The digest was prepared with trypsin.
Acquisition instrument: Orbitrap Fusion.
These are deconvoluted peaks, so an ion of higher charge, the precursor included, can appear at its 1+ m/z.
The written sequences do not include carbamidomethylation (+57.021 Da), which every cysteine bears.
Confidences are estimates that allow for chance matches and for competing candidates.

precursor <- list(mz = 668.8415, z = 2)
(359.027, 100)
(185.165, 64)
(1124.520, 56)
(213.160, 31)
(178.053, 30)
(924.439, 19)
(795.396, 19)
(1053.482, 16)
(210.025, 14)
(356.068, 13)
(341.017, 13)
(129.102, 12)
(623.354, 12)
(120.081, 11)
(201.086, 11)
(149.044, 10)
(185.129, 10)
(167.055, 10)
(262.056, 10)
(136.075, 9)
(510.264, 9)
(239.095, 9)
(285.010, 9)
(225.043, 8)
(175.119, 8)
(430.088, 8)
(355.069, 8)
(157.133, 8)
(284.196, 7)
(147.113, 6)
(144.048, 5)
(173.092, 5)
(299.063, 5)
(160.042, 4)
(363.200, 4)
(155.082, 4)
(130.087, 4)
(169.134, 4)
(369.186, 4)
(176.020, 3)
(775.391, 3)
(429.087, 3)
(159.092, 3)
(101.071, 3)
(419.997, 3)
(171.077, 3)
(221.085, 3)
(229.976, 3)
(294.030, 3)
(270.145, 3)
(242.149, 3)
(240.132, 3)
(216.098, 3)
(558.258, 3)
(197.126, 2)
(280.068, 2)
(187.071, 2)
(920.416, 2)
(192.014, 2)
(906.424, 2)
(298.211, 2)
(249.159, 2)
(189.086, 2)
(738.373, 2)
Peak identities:
  120.081 immonium F
  175.119 y1
  185.165 a2
  213.160 b2
  284.196 b3
  363.200 y3
  510.264 y4
  623.354 y5
  738.373 y6
  795.396 y7
  906.424 y8-18
  924.439 y8
  1053.482 y9
  1124.520 y10
Call: VIAEEGDIFSTR
ID confidence: very high
Formula: C58H93N15O21
Monoisotopic mass: 1335.6670 Da
Error: +1.0 ppm
Intensity explained: 40%
Cleavages seen: 9 of 11